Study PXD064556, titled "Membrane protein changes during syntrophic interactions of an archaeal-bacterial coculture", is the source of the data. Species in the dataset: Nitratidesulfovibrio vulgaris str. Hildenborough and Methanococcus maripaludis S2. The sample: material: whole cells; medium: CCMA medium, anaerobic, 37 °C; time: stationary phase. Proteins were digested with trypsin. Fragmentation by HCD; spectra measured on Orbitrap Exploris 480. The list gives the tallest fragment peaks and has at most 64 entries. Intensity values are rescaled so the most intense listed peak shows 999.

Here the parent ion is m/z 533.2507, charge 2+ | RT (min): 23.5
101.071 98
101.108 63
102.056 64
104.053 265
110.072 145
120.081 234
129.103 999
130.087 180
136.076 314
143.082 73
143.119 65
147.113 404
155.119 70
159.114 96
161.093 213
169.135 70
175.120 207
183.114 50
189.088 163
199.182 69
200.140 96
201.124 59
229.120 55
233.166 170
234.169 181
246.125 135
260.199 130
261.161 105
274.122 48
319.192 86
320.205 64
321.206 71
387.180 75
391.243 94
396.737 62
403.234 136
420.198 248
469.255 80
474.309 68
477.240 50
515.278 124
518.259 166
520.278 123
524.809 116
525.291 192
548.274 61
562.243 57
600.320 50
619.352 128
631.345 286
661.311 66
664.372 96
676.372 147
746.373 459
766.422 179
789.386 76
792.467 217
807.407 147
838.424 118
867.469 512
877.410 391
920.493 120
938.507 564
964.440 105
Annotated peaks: 175.120 (y1); 403.234 (y3); 518.259 (y4); 631.345 (y5); 746.373 (y6); 877.410 (y7); 964.440 (y8); 189.088 (b2); 161.093 (a2); 104.053 (imm M)
Sequence: TSMDLDLDR
Confidence: almost certain
Modifications: none; Chemical formula: C42H72N12O18S; Monoisotopic mass: 1064.4808 Da; Matched intensity: 23%; Bond coverage: 7 of 8; Protein match: Radical SAM domain protein (DVU_0182, Q72FN1); Protein positions: 154-162; Stretches of unproven order: L7-D8
Looks chimeric with: KATFVEMLK/2 at m/z 533.80, with 147.113 (y1); 200.140 (b2); 260.199 (y2); 520.278 (y4); 619.352 (y5); 676.372 (b6); 766.422 (y6); 807.407 (b7); 867.469 (y7); 920.493 (b8); 938.507 (y8)